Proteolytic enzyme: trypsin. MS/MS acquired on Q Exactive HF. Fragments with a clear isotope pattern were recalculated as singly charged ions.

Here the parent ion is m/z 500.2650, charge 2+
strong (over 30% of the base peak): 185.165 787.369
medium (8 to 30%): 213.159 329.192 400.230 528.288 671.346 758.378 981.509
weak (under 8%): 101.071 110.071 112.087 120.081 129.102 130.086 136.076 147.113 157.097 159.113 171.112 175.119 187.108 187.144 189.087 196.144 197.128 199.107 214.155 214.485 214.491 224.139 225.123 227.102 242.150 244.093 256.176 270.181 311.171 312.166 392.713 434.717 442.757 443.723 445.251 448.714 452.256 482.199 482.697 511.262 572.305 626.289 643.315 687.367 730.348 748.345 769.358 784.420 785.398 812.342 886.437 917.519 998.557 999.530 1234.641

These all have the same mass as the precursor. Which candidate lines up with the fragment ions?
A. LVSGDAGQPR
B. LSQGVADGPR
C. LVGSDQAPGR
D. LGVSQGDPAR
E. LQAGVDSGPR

Best fit: C
In terms of matched b and y ions, the counts are 8 for A, 5 for B, 11 for C, 7 for D and 7 for E.

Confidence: confident, 99%
Assigned peaks: 175.12 is y1; 329.19 is y3; 400.23 is y4; 528.29 is y5; 643.32 is y6; 730.35 is y7; 787.37 is y8; 886.44 is y9; 443.72 is y9^2+; 213.16 is b2; 270.18 is b3; 312.17 is y3-17; 511.26 is y5-17; 626.29 is y6-17; 769.36 is y8-18; 434.72 is y9-18^2+; 185.17 is a2; 129.10 is VG-28 internal; 157.10 is VG internal; 244.09 is DQ internal; 101.07 is Imm-Q; 112.09 is Imm-R-17